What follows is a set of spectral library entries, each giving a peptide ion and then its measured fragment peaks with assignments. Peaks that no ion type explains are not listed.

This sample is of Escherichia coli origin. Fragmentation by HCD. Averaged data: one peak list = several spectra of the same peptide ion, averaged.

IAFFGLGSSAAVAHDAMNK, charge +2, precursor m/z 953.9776
(147.1127;35) y1
(157.1335;30) a2
(185.1284;100) b2
(228.1342;31) int(GLG)
(261.1568;23) y2
(332.1974;64) b3
(352.1641;44) int(FFG)
(536.2907;23) b5
(715.3231;54) y6
(786.3557;48) y7
(788.3772;28) y16(2+)
(956.4615;30) y9
(1027.4965;29) y10
(1114.5374;31) y11
(1258.5850;93) y13
(1428.6910;46) y15
Certainty: 0.99

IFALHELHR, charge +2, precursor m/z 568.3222
(84.0451;10) imm. E-H2O
(86.0971;100) imm. L/I
(102.0556;6) imm. E
(110.0718;86) imm. H
(112.0874;5) imm. R-NH3
(120.0813;48) imm. F
(175.1194;46) y1
(191.1181;4) int(FA-CO)
(219.1132;6) int(FA)
(223.1557;3) int(LH-CO)
(233.1653;42) a2
(251.1503;7) int(LH)
(261.1602;39) b2
(312.1784;8) y2
(322.1877;3) int(ALH)
(332.1974;30) b3
(346.1859;36) y5(2+)
(402.7284;17) y6(2+)
(425.2626;15) y3
(438.2468;20) y7(2+)
(469.2541;3) int(FALH)
(511.7815;29) y8(2+)
(554.3053;28) y4
(691.3646;50) y5
(711.3818;5) b6
(804.4492;19) y6
(858.4564;4) y7-NH3
(875.4861;45) y7
(1022.5517;9) y8
Certainty: 0.99

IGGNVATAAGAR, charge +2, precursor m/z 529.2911
(74.0609;8) imm. T
(86.0969;100) imm. L/I
(143.1178;78) a2
(171.1126;18) b2
(175.1187;21) y1
(228.1339;8) b3
(229.0932;32) int(GGN)
(300.1661;13) y7-H2O(2+)
(328.1608;14) int(GGNV)
(342.1772;16) b4
(445.2503;7) y5
(546.2992;41) y6
(617.3364;88) y7
(716.3995;8) y8
(944.4859;16) y11
Certainty: 0.99